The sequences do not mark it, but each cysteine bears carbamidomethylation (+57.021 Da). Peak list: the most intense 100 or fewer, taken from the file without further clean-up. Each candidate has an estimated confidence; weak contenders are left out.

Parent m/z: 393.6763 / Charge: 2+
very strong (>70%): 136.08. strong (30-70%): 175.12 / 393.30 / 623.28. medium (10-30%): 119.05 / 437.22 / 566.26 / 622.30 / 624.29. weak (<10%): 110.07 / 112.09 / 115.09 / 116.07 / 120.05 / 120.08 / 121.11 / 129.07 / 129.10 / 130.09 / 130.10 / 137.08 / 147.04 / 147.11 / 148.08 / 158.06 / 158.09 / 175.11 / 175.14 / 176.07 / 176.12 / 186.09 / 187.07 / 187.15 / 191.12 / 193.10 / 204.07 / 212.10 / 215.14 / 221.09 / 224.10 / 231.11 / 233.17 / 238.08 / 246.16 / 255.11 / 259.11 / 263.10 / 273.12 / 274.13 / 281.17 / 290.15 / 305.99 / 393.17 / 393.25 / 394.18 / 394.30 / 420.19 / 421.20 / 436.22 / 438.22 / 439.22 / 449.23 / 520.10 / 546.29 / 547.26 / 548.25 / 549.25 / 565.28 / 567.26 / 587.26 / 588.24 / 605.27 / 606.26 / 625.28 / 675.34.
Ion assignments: {"112.09": "imm(R-NH3)", "120.08": "imm(F)", "136.08": "imm(Y)", "137.08": "imm(Y) iso1", "158.09": "y1-NH3", "175.12": "y1", "176.12": "y1 iso1", "187.07": "internal GQ[Deamidated]", "193.10": "a2", "221.09": "b2", "263.10": "internal FD", "273.12": "y2-NH3", "290.15": "y2", "420.19": "y3-NH3", "437.22": "y3", "438.22": "y3 iso1", "439.22": "y3 iso2", "548.25": "y4-H2O", "566.26": "y4", "567.26": "y4 iso1", "605.27": "y5-H2O", "623.28": "y5", "624.29": "y5 iso1", "625.28": "y5 iso2"}
Ranking:
#1 YGQ[Deamidated]FDR (confidence 0.99)
Mods: deamidation on Q3; Molecular formula: C35H47N9O12; Mass error: +4.6 ppm; Source protein: Cadherin-5 (CDH5, P33151); Measured neutral mass: 785.338 Da

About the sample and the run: The sample was sourced from Homo sapiens. Peptides were generated by digestion with trypsin. Spectra were acquired by HCD fragmentation.